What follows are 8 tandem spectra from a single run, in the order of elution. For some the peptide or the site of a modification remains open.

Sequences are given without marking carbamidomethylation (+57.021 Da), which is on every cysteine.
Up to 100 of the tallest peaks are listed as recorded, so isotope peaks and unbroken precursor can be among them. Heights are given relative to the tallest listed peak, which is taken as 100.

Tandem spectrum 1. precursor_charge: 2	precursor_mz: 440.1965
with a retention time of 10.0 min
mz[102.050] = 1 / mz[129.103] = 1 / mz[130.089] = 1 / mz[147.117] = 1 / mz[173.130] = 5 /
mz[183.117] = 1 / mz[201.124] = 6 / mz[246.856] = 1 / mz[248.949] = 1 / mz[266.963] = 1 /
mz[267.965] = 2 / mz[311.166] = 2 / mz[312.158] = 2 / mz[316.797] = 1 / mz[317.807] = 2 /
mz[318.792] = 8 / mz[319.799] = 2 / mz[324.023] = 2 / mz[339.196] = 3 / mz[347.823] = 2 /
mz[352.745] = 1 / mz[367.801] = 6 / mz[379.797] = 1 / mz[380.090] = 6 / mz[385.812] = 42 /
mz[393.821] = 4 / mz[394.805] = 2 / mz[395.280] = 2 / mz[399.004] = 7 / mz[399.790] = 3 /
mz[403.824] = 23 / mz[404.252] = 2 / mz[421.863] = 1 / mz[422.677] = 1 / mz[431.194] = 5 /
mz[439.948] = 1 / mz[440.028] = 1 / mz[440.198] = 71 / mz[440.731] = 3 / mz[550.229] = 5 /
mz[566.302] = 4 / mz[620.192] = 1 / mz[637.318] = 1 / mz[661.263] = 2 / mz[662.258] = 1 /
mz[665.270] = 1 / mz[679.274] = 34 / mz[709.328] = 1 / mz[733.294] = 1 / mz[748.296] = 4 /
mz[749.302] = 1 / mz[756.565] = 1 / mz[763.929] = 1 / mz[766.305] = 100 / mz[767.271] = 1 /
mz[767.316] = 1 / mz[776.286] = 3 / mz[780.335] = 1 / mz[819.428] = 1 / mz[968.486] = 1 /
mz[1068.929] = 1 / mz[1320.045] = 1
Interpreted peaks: y4 (550.229), y5 +E (679.274), y6 +S (766.305), b2 +IS (201.124), y1-H2O (129.103), y1-NH3 (130.089), y5-H2O (661.263), y6-H2O (748.296), b3-H2O (312.158), a2 (173.130), precursor-H2O++ (431.194), precursor++ (440.198), y6-H2O iso1 (749.302)
Peptide matches:
#1 ISECNEK: 90%
Modifications: only the fixed ones
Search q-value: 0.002

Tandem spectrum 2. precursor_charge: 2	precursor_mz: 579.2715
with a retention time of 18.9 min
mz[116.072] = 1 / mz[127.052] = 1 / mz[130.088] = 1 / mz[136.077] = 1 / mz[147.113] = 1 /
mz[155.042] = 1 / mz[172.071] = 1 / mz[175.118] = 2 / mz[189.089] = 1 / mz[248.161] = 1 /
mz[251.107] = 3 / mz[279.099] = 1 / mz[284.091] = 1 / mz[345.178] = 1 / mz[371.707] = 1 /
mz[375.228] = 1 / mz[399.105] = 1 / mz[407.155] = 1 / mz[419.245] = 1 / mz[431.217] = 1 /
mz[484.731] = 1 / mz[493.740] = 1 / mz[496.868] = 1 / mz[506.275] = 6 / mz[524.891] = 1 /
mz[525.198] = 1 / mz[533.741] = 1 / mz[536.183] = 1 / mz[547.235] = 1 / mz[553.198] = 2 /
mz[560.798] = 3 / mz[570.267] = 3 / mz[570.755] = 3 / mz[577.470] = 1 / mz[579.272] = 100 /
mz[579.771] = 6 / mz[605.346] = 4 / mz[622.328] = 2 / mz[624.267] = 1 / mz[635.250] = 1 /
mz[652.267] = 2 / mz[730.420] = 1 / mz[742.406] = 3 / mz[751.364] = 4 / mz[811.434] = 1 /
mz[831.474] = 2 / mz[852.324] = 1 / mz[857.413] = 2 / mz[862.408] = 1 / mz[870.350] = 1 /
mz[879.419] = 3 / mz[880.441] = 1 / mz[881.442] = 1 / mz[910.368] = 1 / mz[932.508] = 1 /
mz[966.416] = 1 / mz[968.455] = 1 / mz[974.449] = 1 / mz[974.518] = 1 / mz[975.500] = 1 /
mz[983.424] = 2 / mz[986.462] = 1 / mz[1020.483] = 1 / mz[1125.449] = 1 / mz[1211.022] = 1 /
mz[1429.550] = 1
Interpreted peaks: y1 +R (175.118), y3 +MI (419.245), y4 +S (506.275), y5 +V (605.346), y6 +H (742.406), y6++ (371.707), y7 +D (857.413), y8 +E (986.462), y8++ (493.740), b2 +GN (172.071), b5 +EDH (553.198), b6 +V (652.267), b8 +SM (870.350), b9 +I (983.424), y8-H2O (968.455), y8-H2O++ (484.731), b2-NH3 (155.042), b3-NH3 (284.091), b5-NH3 (536.183), b6-NH3 (635.250), b8-H2O (852.324), b9-NH3 (966.416), precursor-H2O++ (570.267), precursor-NH3++ (570.755), precursor++ (579.272), precursor++ iso1 (579.771)
Peptide matches:
#1 GNEDHVSMIR: 98%
Modifications: none
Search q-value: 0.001

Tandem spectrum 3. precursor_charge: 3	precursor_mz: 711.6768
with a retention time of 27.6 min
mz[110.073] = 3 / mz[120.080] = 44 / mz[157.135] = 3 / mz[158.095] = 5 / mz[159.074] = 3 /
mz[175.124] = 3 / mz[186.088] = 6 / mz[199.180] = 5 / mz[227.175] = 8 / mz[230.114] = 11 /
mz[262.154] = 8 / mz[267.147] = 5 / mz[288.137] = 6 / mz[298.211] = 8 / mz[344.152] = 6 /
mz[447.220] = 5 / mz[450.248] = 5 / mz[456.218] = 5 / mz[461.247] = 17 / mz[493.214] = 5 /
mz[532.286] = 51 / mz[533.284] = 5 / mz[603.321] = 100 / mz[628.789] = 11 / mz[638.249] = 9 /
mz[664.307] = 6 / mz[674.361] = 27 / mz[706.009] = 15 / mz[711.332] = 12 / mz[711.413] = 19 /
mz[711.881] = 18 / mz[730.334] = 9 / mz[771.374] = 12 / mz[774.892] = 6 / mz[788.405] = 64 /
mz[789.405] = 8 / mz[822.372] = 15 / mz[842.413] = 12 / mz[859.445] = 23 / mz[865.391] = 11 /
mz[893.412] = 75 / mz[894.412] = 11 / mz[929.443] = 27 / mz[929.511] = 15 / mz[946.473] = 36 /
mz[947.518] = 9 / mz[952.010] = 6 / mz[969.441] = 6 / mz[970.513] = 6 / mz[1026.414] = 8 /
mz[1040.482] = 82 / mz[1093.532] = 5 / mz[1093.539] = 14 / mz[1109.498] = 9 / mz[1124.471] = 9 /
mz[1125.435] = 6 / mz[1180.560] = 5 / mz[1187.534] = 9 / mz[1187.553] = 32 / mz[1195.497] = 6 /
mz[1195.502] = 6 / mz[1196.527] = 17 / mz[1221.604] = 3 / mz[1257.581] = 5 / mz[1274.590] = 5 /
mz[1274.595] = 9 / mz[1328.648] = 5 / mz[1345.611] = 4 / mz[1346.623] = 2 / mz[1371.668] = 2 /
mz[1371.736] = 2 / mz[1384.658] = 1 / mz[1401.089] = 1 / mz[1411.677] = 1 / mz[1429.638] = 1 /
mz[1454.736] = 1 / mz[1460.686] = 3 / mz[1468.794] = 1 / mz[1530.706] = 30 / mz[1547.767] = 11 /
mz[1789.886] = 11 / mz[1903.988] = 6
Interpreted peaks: none made
Peptide matches: no reliable match

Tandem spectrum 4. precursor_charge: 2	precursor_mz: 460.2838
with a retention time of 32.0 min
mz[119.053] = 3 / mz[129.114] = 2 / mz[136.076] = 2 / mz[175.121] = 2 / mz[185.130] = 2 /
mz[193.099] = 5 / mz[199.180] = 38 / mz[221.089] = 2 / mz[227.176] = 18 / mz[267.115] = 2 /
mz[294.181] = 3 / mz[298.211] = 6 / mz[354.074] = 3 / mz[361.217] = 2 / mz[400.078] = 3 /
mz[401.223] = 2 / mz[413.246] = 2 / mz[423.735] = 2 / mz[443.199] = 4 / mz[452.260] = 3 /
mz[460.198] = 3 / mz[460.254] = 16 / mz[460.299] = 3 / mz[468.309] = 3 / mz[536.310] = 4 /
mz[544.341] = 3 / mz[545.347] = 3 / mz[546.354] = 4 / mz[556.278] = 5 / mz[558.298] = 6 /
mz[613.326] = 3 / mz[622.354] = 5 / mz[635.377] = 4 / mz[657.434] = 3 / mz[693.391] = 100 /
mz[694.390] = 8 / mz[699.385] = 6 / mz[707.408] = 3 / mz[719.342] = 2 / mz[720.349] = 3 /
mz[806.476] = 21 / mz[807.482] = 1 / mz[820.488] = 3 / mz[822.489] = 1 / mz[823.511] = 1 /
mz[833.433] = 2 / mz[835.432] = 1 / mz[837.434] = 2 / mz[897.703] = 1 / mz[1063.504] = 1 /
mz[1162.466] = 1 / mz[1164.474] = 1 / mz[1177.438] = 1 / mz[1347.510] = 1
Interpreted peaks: y6 (622.354), y7 +A (693.391), y8 +L (806.476), b2 +IL (227.176), b3 +A (298.211), a2 (199.180), int LA (185.130), y7 iso1 (694.390), y8 iso1 (807.482)
Peptide matches:
#1 ILAGLGFTK: 35%
#2 LLAASLGFK: 15%
Another sequence also explains some of the peaks.

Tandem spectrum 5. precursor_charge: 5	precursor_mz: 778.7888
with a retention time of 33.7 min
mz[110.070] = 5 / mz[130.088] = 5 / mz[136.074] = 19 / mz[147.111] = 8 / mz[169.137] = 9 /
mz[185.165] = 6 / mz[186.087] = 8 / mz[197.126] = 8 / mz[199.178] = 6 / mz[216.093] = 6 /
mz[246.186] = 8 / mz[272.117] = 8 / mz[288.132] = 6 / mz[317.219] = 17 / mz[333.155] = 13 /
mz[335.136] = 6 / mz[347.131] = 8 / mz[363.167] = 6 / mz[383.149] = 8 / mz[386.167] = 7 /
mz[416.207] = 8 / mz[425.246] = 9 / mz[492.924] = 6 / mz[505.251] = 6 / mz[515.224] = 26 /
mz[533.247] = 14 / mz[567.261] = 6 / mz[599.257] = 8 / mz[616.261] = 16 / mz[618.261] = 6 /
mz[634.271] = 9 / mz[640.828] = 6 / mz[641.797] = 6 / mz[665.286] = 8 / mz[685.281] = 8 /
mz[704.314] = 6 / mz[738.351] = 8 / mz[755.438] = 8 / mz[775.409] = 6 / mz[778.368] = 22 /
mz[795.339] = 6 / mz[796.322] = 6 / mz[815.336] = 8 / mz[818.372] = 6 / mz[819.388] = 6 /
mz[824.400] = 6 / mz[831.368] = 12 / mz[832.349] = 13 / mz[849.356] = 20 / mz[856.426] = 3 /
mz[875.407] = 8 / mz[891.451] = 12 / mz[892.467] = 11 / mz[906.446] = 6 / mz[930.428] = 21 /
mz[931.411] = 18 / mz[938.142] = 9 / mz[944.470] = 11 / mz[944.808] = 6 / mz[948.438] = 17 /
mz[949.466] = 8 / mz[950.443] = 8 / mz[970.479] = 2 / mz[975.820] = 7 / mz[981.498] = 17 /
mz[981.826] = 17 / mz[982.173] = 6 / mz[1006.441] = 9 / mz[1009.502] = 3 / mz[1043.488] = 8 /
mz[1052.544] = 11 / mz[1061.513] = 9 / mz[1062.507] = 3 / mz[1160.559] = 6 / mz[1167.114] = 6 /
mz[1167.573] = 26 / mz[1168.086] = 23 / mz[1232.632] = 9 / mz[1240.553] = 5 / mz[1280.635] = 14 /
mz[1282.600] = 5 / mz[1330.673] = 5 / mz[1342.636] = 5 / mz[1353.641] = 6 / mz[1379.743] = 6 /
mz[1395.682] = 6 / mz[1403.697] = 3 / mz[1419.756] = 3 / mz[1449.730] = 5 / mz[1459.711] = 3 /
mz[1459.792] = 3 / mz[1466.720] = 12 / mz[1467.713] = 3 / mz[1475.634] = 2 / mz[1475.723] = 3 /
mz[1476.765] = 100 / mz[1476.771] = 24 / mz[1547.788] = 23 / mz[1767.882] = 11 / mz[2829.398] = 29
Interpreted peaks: y1 +K (147.111), y2 +V (246.186), y3 +A (317.219), y7 (755.438), y9 +CH (1052.544), y10 +D (1167.573), y11 +L (1280.635), y11++ (640.828), y13 +PV (1476.765), y13+++ (492.924), y14 +A (1547.788), y16 +GY (1767.882), y23+++ (824.400), y26 +IMN (2829.398), y27+++ +I (981.498), b4 (386.167), b6 +FT (634.271), b8 +SQ (849.356), b9 +V (948.438), b10 +I (1061.513), y1-NH3 (130.088), y13-NH3 (1459.711), b5-H2O (515.224), b6-H2O (616.261), b8-H2O (831.368), b8-NH3 (832.349), b9-H2O (930.428), b9-NH3 (931.411), int AN (186.087), int PV (197.126), int ANF (333.155), int NGY (335.136), int NFT (363.167), int MNH (383.149), immonium H (110.070), immonium Y (136.074), y27+++ iso1 (981.826), b10 iso1 (1062.507)
Peptide matches:
#1 EAANFTSQVIIMNHPGQIGNGYAPVLDCHTSHIAVK: 90%
Modifications: only the fixed ones
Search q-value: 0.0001

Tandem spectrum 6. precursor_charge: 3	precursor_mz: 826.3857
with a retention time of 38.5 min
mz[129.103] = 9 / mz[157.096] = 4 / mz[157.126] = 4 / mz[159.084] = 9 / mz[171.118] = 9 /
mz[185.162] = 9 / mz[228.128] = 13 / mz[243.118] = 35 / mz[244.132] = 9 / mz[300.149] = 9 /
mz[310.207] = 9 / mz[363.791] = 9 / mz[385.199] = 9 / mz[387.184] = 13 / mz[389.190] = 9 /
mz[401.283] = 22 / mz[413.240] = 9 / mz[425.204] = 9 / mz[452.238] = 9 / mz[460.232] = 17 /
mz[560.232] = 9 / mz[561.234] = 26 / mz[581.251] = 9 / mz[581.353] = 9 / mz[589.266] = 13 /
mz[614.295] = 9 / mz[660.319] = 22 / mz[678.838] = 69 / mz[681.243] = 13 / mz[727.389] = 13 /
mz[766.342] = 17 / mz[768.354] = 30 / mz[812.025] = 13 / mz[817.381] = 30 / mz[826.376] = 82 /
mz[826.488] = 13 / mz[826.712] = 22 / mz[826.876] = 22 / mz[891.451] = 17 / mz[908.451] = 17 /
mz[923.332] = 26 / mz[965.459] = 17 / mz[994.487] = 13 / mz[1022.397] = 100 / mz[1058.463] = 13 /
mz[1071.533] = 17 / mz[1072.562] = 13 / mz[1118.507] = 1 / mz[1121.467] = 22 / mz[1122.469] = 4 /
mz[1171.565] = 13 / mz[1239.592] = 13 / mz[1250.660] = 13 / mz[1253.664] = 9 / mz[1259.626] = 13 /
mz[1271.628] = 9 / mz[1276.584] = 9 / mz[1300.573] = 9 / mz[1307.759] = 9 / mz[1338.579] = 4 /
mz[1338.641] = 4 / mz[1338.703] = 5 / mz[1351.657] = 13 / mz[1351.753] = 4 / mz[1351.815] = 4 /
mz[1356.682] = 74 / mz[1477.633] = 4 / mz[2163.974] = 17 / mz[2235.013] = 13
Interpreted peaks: none made
Peptide matches: no peptide assigned

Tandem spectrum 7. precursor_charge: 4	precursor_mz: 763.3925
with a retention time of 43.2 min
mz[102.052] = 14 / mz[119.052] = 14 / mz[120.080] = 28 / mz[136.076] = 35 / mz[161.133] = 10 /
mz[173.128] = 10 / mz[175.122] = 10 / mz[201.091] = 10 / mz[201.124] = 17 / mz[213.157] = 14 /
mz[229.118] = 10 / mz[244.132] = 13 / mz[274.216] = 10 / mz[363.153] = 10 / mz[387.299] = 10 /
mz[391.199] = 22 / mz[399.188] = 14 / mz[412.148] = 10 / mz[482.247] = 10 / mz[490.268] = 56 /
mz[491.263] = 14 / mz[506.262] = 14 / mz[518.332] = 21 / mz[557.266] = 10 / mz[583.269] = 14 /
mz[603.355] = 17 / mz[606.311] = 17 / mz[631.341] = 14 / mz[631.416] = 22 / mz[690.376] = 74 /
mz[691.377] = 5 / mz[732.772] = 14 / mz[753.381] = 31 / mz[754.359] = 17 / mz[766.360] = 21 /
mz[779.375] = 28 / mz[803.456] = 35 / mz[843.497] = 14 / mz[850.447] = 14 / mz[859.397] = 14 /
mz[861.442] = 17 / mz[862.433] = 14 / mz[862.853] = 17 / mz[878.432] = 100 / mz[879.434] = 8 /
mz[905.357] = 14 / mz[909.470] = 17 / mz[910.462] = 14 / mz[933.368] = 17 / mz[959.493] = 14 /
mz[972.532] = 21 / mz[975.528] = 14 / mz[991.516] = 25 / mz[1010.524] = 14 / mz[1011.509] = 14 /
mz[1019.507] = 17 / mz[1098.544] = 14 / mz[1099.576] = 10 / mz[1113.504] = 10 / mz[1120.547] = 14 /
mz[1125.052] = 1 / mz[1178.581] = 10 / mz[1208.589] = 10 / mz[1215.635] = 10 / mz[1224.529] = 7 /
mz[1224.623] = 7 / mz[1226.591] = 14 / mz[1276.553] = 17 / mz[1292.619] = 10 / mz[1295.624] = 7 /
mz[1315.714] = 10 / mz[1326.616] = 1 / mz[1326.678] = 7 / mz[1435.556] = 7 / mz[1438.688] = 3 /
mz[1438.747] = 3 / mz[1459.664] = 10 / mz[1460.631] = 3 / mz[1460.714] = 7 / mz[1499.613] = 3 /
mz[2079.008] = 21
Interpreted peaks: y1 +R (175.122), y3 +SE (391.199), y4 +V (490.268), y5 +I (603.355), y6 +S (690.376), y7 +L (803.456), y17 (2079.008), b6 (631.341), b8 +IV (843.497), b9 +E (972.532), b12 +PFV (1315.714), b21++ (1224.623), b25++ (1438.747), y14-H2O++ (859.397), immonium F (120.080), immonium Y (136.076), y6 iso1 (691.377)
Peptide matches:
#1 APITTFIVEPFVPHDQEYYLSIVSER: 90%
Modifications: none
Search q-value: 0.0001

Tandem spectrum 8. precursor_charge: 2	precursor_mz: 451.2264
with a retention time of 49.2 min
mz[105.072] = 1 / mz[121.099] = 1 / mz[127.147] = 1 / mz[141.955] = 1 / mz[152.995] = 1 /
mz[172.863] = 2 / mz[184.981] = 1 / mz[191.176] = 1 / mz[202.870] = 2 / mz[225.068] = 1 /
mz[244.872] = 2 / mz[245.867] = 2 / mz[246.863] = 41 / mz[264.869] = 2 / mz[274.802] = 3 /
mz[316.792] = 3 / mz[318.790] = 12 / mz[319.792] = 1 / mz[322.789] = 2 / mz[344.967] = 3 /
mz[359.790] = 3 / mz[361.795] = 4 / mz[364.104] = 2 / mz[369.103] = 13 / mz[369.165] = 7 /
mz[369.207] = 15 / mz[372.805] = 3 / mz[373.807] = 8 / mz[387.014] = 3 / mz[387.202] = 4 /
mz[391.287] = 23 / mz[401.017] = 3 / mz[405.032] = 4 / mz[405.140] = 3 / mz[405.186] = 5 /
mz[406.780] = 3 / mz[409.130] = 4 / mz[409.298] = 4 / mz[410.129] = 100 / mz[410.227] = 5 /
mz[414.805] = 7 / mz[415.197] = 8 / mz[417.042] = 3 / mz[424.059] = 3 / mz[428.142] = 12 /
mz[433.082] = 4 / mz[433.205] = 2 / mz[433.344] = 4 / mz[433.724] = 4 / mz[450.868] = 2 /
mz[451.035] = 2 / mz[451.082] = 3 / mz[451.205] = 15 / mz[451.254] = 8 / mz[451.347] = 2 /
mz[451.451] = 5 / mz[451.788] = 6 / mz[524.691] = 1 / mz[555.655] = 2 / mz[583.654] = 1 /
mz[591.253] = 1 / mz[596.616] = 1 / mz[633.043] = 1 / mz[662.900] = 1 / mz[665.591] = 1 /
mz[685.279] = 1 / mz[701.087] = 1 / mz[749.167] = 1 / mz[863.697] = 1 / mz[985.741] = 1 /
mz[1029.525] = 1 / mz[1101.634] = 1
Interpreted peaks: none made
Peptide matches: unassigned

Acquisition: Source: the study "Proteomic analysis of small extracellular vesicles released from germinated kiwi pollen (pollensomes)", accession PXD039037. The sample under study is from Actinidia chinensis. Extracellular vesicles (pollensomes) were isolated from the medium of kiwi pollen germinated in vitro and profiled by proteomics. The aim was to characterise the vesicle proteome and its markers such as ALIX homolog. EVs pelleted by ultracentrifugation (100000 g) from germination medium, lysed in RIPA, S-trap trypsin digestion, RP-HPLC (C18 microflow) on TripleTOF 6600+, data-dependent acquisition (Top 30). Sample conditions: material: extracellular vesicles from pollen; treatment: germinated pollen; medium: germination medium (10% sucrose, boric acid, calcium nitrate). Proteins were proteolysed with trypsin. The instrument in this experiment was TripleTOF 6600.